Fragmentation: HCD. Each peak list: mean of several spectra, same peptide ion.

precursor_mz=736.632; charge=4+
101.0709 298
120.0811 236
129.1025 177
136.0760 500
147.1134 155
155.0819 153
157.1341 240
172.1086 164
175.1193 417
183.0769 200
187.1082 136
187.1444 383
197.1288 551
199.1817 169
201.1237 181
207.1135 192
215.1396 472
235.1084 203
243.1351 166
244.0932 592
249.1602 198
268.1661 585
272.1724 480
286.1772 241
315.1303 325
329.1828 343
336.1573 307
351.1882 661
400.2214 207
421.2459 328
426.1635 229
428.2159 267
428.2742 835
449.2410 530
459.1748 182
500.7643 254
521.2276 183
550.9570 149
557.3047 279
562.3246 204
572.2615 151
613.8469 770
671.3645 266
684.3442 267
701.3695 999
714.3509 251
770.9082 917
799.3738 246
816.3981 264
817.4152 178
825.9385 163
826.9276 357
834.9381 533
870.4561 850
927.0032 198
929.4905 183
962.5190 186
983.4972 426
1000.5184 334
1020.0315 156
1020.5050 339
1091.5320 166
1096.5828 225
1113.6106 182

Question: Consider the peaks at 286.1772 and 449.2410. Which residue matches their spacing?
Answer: Spacing 163.0638 -> tyrosine (Y), residue mass 163.0633.

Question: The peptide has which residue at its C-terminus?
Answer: It is arginine (R).

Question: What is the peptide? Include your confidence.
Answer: ITAYIEDVDALAQAGADIIAIDGTDRPR (firm, 99%)

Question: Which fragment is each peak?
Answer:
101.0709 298 imm. Q
120.0811 236 none
129.1025 177 none
136.0760 500 imm. Y
147.1134 155 none
155.0819 153 none
157.1341 240 none
172.1086 164 none
175.1193 417 y1
183.0769 200 none
187.1082 136 none
187.1444 383 a2
197.1288 551 b2-H2O
199.1817 169 none
201.1237 181 none
207.1135 192 internal AY-CO
215.1396 472 b2
235.1084 203 internal AY
243.1351 166 internal IE
244.0932 592 internal GAD
249.1602 198 none
268.1661 585 b3-H2O
272.1724 480 y2
286.1772 241 b3
315.1303 325 internal AGAD
329.1828 343 none
336.1573 307 internal TAY
351.1882 661 y6^2+
400.2214 207 none
421.2459 328 a4
426.1635 229 none
428.2159 267 none
428.2742 835 y3
449.2410 530 b4
459.1748 182 internal EDVD
500.7643 254 y9^2+
521.2276 183 internal YIED
550.9570 149 none
557.3047 279 y10^2+
562.3246 204 b5
572.2615 151 none
613.8469 770 y11^2+
671.3645 266 y12^2+
684.3442 267 y6-NH3
701.3695 999 y6
714.3509 251 none
770.9082 917 y15^2+
799.3738 246 y7-NH3
816.3981 264 y7
817.4152 178 y7 isotope
825.9385 163 y16-H2O^2+
826.9276 357 none
834.9381 533 y16^2+
870.4561 850 y17^2+
927.0032 198 y18^2+
929.4905 183 y8
962.5190 186 y19^2+
983.4972 426 y9-NH3
1000.5184 334 y9
1020.0315 156 y20^2+
1020.5050 339 none
1091.5320 166 b10
1096.5828 225 y10-NH3
1113.6106 182 y10

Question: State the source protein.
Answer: Putative N-acetylmannosamine-6-phosphate 2-epimerase (nanE, P0A761), residues 84 to 111.